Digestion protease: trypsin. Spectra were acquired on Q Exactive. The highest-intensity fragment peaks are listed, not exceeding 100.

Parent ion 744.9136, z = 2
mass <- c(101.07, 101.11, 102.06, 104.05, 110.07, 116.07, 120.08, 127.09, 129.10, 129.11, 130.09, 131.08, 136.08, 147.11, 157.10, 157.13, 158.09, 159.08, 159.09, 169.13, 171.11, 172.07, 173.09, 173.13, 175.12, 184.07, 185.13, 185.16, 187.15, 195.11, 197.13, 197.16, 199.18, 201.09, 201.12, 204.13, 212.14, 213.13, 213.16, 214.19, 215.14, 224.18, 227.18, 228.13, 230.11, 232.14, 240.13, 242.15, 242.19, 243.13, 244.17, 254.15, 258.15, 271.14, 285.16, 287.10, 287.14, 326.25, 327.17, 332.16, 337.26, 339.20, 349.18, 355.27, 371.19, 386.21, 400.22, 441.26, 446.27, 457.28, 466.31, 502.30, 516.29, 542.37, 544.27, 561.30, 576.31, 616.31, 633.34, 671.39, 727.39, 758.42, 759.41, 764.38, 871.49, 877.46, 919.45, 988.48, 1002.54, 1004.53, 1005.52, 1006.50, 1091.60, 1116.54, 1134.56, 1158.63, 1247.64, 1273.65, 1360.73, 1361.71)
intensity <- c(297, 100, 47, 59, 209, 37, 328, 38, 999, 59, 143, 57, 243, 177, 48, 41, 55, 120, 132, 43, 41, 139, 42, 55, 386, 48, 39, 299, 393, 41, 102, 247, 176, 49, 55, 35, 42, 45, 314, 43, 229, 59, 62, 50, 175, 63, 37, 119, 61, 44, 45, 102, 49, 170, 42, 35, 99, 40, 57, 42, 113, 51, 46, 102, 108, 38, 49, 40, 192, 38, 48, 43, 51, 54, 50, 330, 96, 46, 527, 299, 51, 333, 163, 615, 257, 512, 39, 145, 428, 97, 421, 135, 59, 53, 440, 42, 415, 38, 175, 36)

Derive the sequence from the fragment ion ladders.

Neutral mass 1487.813 Da (precursor m/z 744.9136, 2+).

The y ladder begins at 19.018 (water plus a proton) and is read from the C-terminus:
y1 175.12: +156.10 = R
y3 349.18: +174.06 = a gap consistent with S + S
y? 576.31: +227.13 = a mass that would fit A + R, or L/I + N, or Q + V
y? 633.34: +57.03 = G
y? 764.38: +131.04 = M
y? 877.46: +113.08 = L/I
y? 1005.52: +128.06 = Q
y? 1134.56: +129.04 = E
y? 1247.64: +113.08 = L/I
y? 1360.73: +113.09 = L/I
Interval from the last y ion to the full peptide (MH+): 128.09 = K

The b series is read from the N-terminus and starts from a proton (1.007):
b2 242.19: +241.18 = a mass that would fit K + L/I
b3 355.27: +113.08 = L/I

Combined: KLLEQLMG[gap 227.13][gap 174.06]R. These steps give only the mass of each gap. I and L are not distinguished.

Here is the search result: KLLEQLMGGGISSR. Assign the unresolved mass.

GGI weighs 227.127, for the gap of 227.13.
SS weighs 174.064, for the gap of 174.06.
The peptide's calculated mass is 1487.813 Da.

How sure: firm
Fragment annotation:
101.07  immonium Q
101.11  a1+
102.06  immonium E
104.05  immonium M
158.09  y1-NH3+
172.07  internal-GGG
175.12  y1+
214.19  a2+
224.18  b2-H2O+
228.13  internal-GGI
240.13  internal-GIS-H2O
242.19  b2+
258.15  internal-GIS
285.16  internal-GGGI
332.16  y3-NH3+
337.26  b3-H2O+
349.18  y3+
355.27  b3+
371.19  internal-LEQ
466.31  b4-H2O+
576.31  y6+
616.31  y7-NH3+
633.34  y7+
764.38  y8+
877.46  y9+
988.48  y10-NH3+
1005.52  y10+
1116.54  y11-H2O+
1134.56  y11+
1247.64  y12+
1360.73  y13+